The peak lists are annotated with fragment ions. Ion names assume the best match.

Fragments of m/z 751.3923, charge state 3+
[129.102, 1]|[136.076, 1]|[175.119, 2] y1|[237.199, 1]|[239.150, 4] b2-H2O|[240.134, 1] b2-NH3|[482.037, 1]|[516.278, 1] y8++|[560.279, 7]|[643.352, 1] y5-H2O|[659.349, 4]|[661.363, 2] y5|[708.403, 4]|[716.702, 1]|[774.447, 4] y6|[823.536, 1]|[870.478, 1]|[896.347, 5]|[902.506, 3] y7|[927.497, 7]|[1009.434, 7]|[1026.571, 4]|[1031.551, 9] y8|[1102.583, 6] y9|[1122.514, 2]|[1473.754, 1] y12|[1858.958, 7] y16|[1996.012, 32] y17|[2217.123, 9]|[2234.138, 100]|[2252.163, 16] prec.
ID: QKHSQAVEELAEQLEQTKR [0.99]
Modified residues: none
Calculated monoisotopic mass: 2251.1557 Da
Precursor mass error: -0.3 ppm
Share of listed intensity explained: 36%
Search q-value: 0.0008
From protein: Myosin-9 (MYH9, P35579)
Position in protein: 1192-1210
Taxon: Homo sapiens
Measured neutral mass: 2251.155 Da
Residues the ladder does not order: Q1-K2, S4-V7, E8-L10, E15-K18

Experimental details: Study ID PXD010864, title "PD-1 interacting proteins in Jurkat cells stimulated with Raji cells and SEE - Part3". Origin (species): Homo sapiens. Recorded for this sample: strain: Jurkat T cells with Raji B cells; material: cell lysate; extract: Strep-Tactin affinity purification of PD-1 complexes. Digest: trypsin. Mass spectrometer: Orbitrap Fusion Lumos. Fragment m/z values are singly charged equivalents where a charge could be assigned, and as recorded otherwise.